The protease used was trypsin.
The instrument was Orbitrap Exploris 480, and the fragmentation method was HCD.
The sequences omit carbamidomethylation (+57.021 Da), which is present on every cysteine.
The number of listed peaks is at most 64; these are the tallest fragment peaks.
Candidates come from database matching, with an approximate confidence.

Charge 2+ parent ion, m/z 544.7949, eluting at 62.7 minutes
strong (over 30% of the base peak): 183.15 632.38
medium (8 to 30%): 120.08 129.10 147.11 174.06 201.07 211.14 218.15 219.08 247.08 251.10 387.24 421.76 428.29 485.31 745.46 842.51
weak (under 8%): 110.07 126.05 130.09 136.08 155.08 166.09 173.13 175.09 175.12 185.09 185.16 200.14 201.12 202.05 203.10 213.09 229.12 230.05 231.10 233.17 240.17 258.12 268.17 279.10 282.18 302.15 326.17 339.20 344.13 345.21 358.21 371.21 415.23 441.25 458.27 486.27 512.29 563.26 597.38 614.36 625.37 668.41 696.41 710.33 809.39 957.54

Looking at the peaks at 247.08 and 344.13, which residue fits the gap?
Observed difference: 97.05. Matching residue: proline (P). Residue mass: 97.05.

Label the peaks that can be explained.
147.11 y1, 218.15 y2, 428.29 y4, 485.31 y5, 632.38 y6, 745.46 y7, 842.51 y8, 421.76 y8²⁺, 957.54 y9, 247.08 b2, 344.13 b3, 129.10 y1-H2O, 130.09 y1-NH3, 200.14 y2-H2O, 201.12 y2-NH3, 219.08 a2, 155.08 int GP, 183.15 int PI-CO, 185.09 int DP-CO, 211.14 int PI, 213.09 int DP, 268.17 int GPI, 282.18 int PIA, 302.15 int FGP, 326.17 int DPI, 339.20 int GPIA, 358.21 int PIF, 415.23 int PIFG, 512.29 int PIFGP, 625.37 int PIFGPI, 120.08 imm. F

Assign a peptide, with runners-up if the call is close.
  MDPIFGPIAK: 0.99

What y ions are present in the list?
y1, y2, y4, y5, y6, y7, y8 and y9.

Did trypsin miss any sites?
Count: 0.

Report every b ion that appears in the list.
b2 and b3.